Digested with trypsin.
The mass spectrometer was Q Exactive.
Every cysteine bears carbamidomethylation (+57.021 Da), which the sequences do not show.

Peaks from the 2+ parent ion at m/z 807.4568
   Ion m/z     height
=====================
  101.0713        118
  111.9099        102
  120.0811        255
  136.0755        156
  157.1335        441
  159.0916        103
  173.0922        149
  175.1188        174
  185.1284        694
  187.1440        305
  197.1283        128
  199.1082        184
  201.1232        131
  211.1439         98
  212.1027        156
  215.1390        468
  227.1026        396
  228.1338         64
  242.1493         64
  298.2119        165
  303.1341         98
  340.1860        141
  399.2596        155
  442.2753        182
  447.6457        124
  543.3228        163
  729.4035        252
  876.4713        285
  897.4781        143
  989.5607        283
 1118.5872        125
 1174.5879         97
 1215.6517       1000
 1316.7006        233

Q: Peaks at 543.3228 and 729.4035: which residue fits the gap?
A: Difference 186.0807, in line with tryptophan (W) (residue mass 186.0793).

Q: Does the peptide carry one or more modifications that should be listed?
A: The answer is no.

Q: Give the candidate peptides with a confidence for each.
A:
- ALITPELFWTGPLR - secure

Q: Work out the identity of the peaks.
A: 120.0811 -> F immonium; 157.1335 -> a2; 159.0916 -> W immonium; 175.1188 -> y1; 185.1284 -> b2; 187.1440 -> internal IT-CO; 197.1283 -> internal IT-H2O; 199.1082 -> internal TP; 211.1439 -> internal PL; 215.1390 -> internal IT; 227.1026 -> internal PE; 298.2119 -> b3; 340.1860 -> internal PEL; 399.2596 -> b4; 442.2753 -> y4; 543.3228 -> y5; 729.4035 -> y6; 876.4713 -> y7; 989.5607 -> y8; 1215.6517 -> y10; 1316.7006 -> y11

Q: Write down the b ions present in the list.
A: b2, b3 and b4.